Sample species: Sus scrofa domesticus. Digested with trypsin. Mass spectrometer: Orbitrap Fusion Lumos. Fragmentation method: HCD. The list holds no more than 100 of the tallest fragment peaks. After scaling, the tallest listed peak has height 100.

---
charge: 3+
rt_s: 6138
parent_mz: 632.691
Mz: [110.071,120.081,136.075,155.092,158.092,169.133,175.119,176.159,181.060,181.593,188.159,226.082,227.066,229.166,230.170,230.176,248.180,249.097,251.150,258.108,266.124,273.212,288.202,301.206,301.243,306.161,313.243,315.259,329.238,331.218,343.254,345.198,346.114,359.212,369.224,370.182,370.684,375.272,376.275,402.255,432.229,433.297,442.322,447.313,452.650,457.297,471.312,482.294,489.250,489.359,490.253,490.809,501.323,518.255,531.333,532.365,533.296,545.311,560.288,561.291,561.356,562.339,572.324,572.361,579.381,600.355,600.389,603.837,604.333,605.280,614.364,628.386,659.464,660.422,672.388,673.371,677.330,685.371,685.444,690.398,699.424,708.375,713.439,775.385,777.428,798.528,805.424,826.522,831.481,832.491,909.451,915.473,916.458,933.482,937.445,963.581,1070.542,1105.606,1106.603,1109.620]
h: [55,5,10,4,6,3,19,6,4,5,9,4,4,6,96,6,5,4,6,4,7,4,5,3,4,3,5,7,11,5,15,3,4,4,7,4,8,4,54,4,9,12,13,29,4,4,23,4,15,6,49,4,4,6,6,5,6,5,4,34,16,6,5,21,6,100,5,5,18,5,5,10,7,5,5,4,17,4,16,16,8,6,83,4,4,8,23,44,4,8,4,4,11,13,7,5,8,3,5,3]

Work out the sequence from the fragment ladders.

Taking the precursor at m/z 632.691 with its charge of 3+, we get a neutral mass of 1895.051 Da.

Series: y; read from: C-terminus; start: water plus a proton (19.018):
y1 376.275: +357.257 = K(+229.16)
y2 447.313: +71.038 = A
y3 561.356: +114.043 = N
y4 690.398: +129.042 = E
y5 805.424: +115.026 = D
y6 933.482: +128.058 = Q
y7 1070.542: +137.060 = H
Delta (MH+ - last y): 825.52 = an unresolved gap

The b series is read from the N-terminus and starts from a proton (1.007):
b1 343.254: +342.247 = L/I with the terminal +229.16
b2 471.312: +128.058 = Q
b3 600.355: +129.043 = E
b4 713.439: +113.084 = L/I
b5 826.522: +113.083 = L/I
b6 963.581: +137.059 = H

The matched peptide reads [TMT6plex]-LQEIIHQDENAK[TMT6plex] and has a calculated mass of 1895.052 Da. The ladders do not distinguish L from I.

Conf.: high
Matched peaks: b3 = 600.355, whole tag = 230.170, b4 = 713.439, immonium H = 110.071, y1 = 376.275, b5 = 826.522, y2 = 447.313, y5 = 805.424, b2 = 471.312, a3 = 572.361, a4 = 685.444, y4 = 690.398, y3 = 561.356, b1 = 343.254, y6 = 933.482, y6-NH3 = 916.458, y7 = 1070.542, a5 = 798.528, int. HQ = 266.124, a1 = 315.259, int. IH = 251.150, b8^2 = 603.837, y4-H2O = 672.388, b6 = 963.581, y6-H2O = 915.473, y4-NH3 = 673.371, int. QE = 258.108, b6^2 = 482.294